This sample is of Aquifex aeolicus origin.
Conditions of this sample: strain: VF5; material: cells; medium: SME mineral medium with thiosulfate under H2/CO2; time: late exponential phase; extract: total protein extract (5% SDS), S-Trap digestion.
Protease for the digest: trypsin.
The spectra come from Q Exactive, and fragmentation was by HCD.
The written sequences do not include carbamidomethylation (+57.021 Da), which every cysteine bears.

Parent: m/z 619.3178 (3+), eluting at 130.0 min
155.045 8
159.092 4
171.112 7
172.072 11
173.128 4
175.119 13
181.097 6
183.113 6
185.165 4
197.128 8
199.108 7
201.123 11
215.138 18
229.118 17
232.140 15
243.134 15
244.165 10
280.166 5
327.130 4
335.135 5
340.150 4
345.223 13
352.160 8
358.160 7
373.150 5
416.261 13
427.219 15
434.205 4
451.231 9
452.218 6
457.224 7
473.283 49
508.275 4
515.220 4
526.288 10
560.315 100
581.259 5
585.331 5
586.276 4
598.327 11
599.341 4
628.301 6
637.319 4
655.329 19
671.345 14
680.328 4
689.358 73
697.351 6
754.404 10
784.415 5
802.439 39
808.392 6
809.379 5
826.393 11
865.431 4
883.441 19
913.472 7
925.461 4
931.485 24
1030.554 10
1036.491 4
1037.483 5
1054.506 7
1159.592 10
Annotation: {"560.315": "y(6)", "689.358": "y(7)", "473.283": "y(5)", "802.439": "y(8)", "931.485": "y(9)", "655.329": "internal-PTVEVE", "215.138": "internal-EL-28", "229.118": "internal-VE", "243.134": "internal-EL", "427.219": "internal-PTVE", "232.140": "y(2)", "671.345": "y(7)-18", "175.119": "y(1)", "345.223": "y(3)", "416.261": "y(4)", "826.393": "b(8)", "172.072": "b(2)", "201.123": "internal-TV", "526.288": "internal-PTVEV", "1159.592": "y(11)", "1030.554": "y(10)", "451.231": "b(5)-18", "352.160": "b(4)-18", "155.045": "b(2)-17", "171.112": "internal-LG", "358.160": "internal-EVE", "199.108": "internal-PT", "913.472": "y(9)-18", "1054.506": "b(10)", "697.351": "b(7)", "181.097": "internal-PT-18", "452.218": "b(5)-17", "183.113": "internal-TV-18", "581.259": "b(6)-17", "1037.483": "b(10)-17", "340.150": "internal-EVE-18", "680.328": "b(7)-17", "173.128": "internal-TV-28", "1036.491": "b(10)-18", "925.461": "b(9)"}
Matches:
1. GNPTVEVEVELESGALGR	99%
PTMs: none
Formula: C78H130N22O30
Mass error: -0.4 ppm
Bonds covered: 12 of 17
Protein's organism: Aquifex aeolicus
Order taken from the database: G1-N2, P3-V7